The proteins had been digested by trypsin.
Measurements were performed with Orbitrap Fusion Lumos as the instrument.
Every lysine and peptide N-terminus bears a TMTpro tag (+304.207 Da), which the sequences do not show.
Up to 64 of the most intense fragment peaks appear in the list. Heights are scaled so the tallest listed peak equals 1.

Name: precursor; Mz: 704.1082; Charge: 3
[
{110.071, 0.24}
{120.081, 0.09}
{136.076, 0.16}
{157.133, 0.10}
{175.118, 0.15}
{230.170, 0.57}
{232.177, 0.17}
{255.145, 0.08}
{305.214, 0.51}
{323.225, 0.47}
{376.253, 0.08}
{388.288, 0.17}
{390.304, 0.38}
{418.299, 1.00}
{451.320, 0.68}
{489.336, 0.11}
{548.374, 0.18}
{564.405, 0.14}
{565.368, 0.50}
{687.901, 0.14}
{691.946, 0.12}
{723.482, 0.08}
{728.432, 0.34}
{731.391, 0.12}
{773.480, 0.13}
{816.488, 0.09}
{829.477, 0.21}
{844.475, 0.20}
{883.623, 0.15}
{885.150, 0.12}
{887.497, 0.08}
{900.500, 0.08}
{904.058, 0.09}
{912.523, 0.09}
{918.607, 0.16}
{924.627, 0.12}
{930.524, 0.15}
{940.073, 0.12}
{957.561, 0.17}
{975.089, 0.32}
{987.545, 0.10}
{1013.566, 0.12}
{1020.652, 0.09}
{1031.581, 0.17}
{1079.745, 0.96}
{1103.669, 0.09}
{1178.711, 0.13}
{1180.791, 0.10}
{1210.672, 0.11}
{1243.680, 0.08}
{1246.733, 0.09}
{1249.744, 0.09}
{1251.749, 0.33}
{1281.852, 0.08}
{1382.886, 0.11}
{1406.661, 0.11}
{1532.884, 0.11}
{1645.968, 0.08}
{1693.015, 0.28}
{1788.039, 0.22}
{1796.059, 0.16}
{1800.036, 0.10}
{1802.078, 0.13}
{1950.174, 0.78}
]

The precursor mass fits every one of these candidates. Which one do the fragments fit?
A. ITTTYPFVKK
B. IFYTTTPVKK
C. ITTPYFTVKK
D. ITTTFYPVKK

B (IFYTTTPVKK). Matches among the b and y ions: 4 for A, 14 for B, 4 for C and 6 for D.

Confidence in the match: 0.99
Peak assignments: 120.081 (Imm-F), 136.076 (Imm-Y), 305.214 (intact tag), 390.304 (a1), 418.299 (b1), 451.320 (y1), 565.368 (b2), 691.946 (y7++), 728.432 (b3), 773.480 (y8++), 829.477 (b4), 883.623 (y2), 912.523 (b5-H2O), 930.524 (b5), 1013.566 (b6-H2O), 1031.581 (b6), 1079.745 (y4), 1180.791 (y5), 1382.886 (y7), 1693.015 (y9)